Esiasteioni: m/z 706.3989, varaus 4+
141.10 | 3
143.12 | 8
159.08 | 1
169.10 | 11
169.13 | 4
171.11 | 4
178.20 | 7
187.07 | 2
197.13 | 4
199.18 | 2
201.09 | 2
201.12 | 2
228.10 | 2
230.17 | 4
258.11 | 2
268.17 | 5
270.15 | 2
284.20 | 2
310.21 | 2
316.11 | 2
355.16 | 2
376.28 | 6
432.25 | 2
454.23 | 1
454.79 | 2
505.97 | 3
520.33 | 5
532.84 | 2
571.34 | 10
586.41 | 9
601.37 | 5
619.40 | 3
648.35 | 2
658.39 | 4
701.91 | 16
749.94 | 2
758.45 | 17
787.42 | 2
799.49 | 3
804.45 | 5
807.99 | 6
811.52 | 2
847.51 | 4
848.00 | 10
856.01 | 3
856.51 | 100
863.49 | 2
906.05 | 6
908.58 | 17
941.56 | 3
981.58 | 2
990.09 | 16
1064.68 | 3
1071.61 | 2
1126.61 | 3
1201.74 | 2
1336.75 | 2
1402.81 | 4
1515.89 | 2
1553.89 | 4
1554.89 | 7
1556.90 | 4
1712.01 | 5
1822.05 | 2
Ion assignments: 376.28: y1 +K[+229.1629], 586.41: y3 +PL, 811.52: y5 +PQ, 908.58: y6 +P, 454.79: y6(2+), 1064.68: y7 +R, 532.84: y7(2+), 1201.74: y8 +H, 601.37: y8(2+), 658.39: y9(2+) +N, 1402.81: y10 +S, 701.91: y10(2+), 1515.89: y11 +L, 758.45: y11(2+), 505.97: y11(3+), 807.99: y12(2+) +V, 1712.01: y13 +P, 856.51: y13(2+), 571.34: y13(3+), 906.05: y14(2+) +V, 941.56: y15(2+) +A, 990.09: y16(2+) +P, 171.11: b2 +GL, 284.20: b3 +L, 749.94: y11-NH3(2+), 847.51: y13-H2O(2+), 848.00: y13-NH3(2+), 981.58: y16-NH3(2+), 143.12: a2, 141.10: internal-PA-CO, 159.08: internal-SA, 169.10: internal-PA, 169.13: internal-VP-CO, 187.07: internal-EG, 197.13: internal-VP, 201.09: internal-AE, 201.12: internal-LS, 258.11: internal-AEG, 268.17: internal-PAV, 310.21: internal-PVL, 316.11: internal-EGE, 355.16: internal-GEPA, 648.35: internal-PVLSNH, 230.17: tag ion
Putative peptide: GLLSSAEGEPAVPVLSNHRPPQPLK[+229.1629] (secure)
Formula: C123[13C]4H209N34[15N]O37
Matched intensity: 84%
Bonds covered: 16 of 24
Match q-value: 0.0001
Source protein: Carbonic anhydrase 1 (Ca1, P13634)
Residues: 229-253

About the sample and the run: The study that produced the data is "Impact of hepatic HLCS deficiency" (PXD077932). Sample organism: Mus musculus. Recorded for this sample: run type: fraction series; material: liver; genotype: Hlcs floxed; time: 24 h fasted; tmt mix: eGFP-injected control and iCre-injected Hlcs liver knockout; fraction: 2. Enzyme: trypsin. Instrument and fragmentation method: Orbitrap Fusion Lumos, HCD.